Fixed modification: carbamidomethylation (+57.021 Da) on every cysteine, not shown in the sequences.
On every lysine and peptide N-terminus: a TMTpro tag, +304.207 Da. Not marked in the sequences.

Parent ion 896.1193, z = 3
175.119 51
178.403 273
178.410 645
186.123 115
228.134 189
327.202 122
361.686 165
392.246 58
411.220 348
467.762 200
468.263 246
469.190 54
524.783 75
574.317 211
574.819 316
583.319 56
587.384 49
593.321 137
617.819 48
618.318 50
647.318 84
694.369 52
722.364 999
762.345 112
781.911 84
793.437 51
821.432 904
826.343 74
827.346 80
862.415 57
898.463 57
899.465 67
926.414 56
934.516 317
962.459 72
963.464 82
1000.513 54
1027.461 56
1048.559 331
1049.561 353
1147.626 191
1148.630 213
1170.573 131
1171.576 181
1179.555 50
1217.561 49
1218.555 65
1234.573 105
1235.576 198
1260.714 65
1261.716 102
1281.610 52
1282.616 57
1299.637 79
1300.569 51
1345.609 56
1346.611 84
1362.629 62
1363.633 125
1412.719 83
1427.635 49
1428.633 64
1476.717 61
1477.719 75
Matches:
1. SSNEVLNVIQGNTTVDELM(ox)M(ox)R	0.99
Mods: oxidation on M19 and oxidation on M20 | Chemical formula: C104[13C]7H189N29[15N]2O41S2 | Calculated mass: 2685.3274 Da | Share of listed intensity explained: 47% | Cleavages seen: 11 of 20 | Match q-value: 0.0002 | Protein: FAS-associated factor 1 (FAF1, Q9UNN5) | Position in protein: 459-479 | Precursor neutral mass: 2685.336 Da
Assignments:
- b4, 722.364
- b5, 821.432
- b7 iso1, 1049.561
- b7, 1048.559
- b6, 934.516
- b8 iso1, 1148.630
- b8, 1147.626
- b3, 593.321
- internal VLN, 327.202
- y6-CH4SO, 762.345
- y11-CH4SO, 1234.573
- y5-CH4SO, 647.318
- y8-CH4SO iso1, 963.464
- y6, 826.343
- y8-CH4SO, 962.459
- b9, 1260.714
- y12-CH4SO, 1362.629
- b1, 392.246
- y3, 469.190
- a4, 694.369
- y1, 175.119
- a5, 793.437

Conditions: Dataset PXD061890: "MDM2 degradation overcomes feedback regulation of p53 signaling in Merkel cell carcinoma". Sample from Homo sapiens. Cells lysed in 8 M urea/EPPS, reduced (TCEP), alkylated (iodoacetamide), methanol-chloroform precipitated, trypsin digested, TMT labelled and fractionated; analysed on Orbitrap Fusion Lumos. Cleavage enzyme: trypsin. Instrument: Orbitrap Fusion Lumos, HCD.